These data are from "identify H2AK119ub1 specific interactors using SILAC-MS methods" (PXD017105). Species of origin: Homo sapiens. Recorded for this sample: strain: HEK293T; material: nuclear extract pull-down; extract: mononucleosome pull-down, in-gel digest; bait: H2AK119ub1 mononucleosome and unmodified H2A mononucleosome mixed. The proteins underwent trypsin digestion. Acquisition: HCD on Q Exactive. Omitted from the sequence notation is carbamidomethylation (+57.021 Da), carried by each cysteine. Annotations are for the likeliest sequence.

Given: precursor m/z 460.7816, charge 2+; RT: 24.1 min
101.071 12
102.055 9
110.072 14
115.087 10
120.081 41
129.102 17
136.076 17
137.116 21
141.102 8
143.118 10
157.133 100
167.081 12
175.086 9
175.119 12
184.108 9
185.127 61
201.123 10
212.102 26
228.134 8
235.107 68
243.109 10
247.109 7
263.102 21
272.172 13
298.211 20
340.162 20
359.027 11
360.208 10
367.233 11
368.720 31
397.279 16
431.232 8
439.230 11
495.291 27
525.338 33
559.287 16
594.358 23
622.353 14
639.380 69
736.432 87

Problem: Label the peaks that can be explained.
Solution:
298.211 y2
397.279 y3
525.338 y4
639.380 y5
368.720 y6^2
185.127 b2
736.432 b7
622.353 y5-NH3
360.208 y6-NH3^2
157.133 a2
184.108 int(PN-CO)
212.102 int(PN)
228.134 int(QV)
243.109 int(NQ)
340.162 int(PNQ)
439.230 int(PNQV)
101.071 Q immonium

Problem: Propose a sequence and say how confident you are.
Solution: AIPNQVIR[Label:13C(6)15N(4)], probability 99%

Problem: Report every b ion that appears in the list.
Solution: b2 and b7.

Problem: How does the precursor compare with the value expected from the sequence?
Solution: From the calculated m/z, 460.7812, an error of +0.8 ppm follows.